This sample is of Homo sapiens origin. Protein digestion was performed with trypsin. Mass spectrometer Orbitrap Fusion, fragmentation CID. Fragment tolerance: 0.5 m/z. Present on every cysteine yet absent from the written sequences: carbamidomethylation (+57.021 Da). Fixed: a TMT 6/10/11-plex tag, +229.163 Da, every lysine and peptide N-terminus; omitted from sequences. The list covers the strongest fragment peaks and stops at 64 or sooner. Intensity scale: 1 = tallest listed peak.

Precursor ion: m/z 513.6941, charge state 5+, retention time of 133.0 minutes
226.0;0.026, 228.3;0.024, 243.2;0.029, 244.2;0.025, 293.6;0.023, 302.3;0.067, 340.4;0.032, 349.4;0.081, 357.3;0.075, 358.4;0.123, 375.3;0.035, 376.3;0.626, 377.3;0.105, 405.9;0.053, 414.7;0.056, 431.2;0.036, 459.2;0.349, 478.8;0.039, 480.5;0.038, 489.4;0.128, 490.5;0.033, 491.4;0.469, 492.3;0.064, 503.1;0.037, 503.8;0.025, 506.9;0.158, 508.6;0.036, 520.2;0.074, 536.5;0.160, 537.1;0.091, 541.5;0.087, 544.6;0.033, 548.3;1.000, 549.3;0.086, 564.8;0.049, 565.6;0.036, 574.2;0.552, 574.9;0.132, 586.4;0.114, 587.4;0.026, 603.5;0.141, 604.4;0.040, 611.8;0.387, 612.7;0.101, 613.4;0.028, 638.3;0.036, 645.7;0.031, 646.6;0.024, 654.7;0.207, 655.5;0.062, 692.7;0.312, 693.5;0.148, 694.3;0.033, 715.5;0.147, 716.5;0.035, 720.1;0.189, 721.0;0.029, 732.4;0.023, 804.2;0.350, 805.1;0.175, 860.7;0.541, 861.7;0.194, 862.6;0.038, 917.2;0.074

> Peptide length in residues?
Residues: 19.

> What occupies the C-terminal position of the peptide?
Lysine (K)

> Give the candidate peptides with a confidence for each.
1. HVFWGSGSHTLPALLENLK	very strong

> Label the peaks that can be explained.
y1 at 376.3 | y2 at 489.4 | y3 at 603.5 | y4 at 732.4 | y13+++ at 541.5 | b3 at 613.4 | b11++ at 720.1 | b13++ at 804.2 | b13+++ at 536.5 | b14++ at 860.7 | b14+++ at 574.2 | b15++ at 917.2 | b17+++ at 692.7 | y1-H2O at 358.4 | y3-NH3 at 586.4 | y4-NH3 at 715.5 | b15+++ or y9-H2O++ at 611.8 | y1 M+1 at 377.3 | y2 M+1 at 490.5 | y3-NH3 M+1 at 587.4 | y3 M+1 at 604.4 | y4-NH3 M+1 at 716.5

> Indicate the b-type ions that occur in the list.
b3, b11, b13, b14, b15 and b17.

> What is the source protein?
Transferrin receptor protein 1 (TFRC, P02786), residues 699 to 717.

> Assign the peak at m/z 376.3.
What appears at m/z 376.3 is y1, namely the last residue (K), charge 1+.